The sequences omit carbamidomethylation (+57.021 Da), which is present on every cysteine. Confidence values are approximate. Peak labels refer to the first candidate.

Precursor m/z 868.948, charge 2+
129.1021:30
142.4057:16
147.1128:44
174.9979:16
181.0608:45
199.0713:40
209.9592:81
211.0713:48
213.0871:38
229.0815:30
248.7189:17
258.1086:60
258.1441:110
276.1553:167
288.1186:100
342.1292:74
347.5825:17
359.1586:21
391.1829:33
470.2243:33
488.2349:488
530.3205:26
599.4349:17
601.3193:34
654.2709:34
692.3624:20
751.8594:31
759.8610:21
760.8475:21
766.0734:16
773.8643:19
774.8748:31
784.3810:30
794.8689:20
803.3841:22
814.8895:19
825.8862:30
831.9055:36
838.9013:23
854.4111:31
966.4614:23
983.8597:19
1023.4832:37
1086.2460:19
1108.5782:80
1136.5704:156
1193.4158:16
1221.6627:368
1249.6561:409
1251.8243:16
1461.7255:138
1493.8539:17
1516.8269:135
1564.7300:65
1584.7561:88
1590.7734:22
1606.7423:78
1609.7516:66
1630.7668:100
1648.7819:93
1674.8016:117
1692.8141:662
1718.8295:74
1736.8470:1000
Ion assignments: y1-H2O+ (129.1021) | y1+ (147.1128) | y2-H2O+ (258.1441) | y2+ (276.1553) | internal PDE (342.1292) | y3+ (391.1829) | y4-H2O+ (470.2243) | y4+ (488.2349) | y5+ (601.3193) | b7+ (966.4614) | b8+ (1023.4832) | a9+ (1108.5782) | b9+ (1136.5704) | a10+ (1221.6627) | b10+ (1249.6561) | b12+ (1461.7255) | b13+ (1590.7734)
Hits:
1) YFEREQIGLIPDEK | high, 99%
Theoretical neutral mass: 1735.8781 Da
Bonds covered: 7 of 13
Source protein: Uncharacterized protein (NVIE_004540, A0A060HGB8)
Position in protein: 66-79
Organism: Nitrososphaera viennensis
Observed mass: 1735.881 Da
Order taken from the database: Y1-I7

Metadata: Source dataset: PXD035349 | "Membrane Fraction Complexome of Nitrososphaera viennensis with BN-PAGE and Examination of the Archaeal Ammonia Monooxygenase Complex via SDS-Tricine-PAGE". Organism of origin: Nitrososphaera viennensis EN76. Conditions of this sample: strain: EN76; material: membrane fraction; medium: freshwater medium with ammonium chloride and pyruvate; setting: continuous bioreactor culture; extract: n-dodecyl-beta-D-maltoside solubilised membrane proteins, gel bands. Cleaved with trypsin. Spectra were acquired on Q Exactive HF. Note that fragments of known charge are reported as if singly charged.